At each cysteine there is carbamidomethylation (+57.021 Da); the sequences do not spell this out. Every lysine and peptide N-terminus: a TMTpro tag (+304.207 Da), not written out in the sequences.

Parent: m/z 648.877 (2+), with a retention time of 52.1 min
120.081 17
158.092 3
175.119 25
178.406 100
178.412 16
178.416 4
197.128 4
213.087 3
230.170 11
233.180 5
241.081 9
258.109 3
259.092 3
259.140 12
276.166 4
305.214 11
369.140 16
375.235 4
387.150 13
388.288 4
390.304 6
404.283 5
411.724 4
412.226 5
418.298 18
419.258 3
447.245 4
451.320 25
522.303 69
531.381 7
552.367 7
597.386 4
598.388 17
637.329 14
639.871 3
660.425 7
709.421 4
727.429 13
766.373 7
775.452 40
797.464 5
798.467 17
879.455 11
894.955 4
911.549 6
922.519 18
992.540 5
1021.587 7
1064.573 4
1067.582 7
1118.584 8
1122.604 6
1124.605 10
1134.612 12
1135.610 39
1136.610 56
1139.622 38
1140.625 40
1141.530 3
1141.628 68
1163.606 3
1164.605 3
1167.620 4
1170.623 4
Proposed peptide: LIEDFVTR
Match confidence: confident, 99%
Modified residues: only the fixed ones; Calculated monoisotopic mass: 1295.7410 Da; Bond coverage: 7 of 7; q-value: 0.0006; Protein: Alpha-ketoglutarate-dependent dioxygenase alkB homolog 4 (ALKBH4, Q9NXW9); Residues: 75-82; Observed mass: 1295.739 Da; Peptide ends: one end was not made by the enzyme
Assignments: 522.303 -> y4, 775.452 -> b4, 175.119 -> y1, 418.298 -> b1, 922.519 -> b5, 120.081 -> imm. F, 637.329 -> y5, 259.140 -> y2-NH3, 879.455 -> y7, 305.214 -> whole tag, 766.373 -> y6, 531.381 -> b2, 1021.587 -> b6, 660.425 -> b3, 390.304 -> a1, 375.235 -> y3, 276.166 -> y2, 158.092 -> y1-NH3, 639.871 -> parent-H2O++

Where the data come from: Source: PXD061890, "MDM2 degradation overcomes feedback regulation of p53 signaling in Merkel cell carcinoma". Sample origin: Homo sapiens. The sample was digested using trypsin. Tandem mass spectra were obtained on Orbitrap Fusion Lumos by means of HCD fragmentation.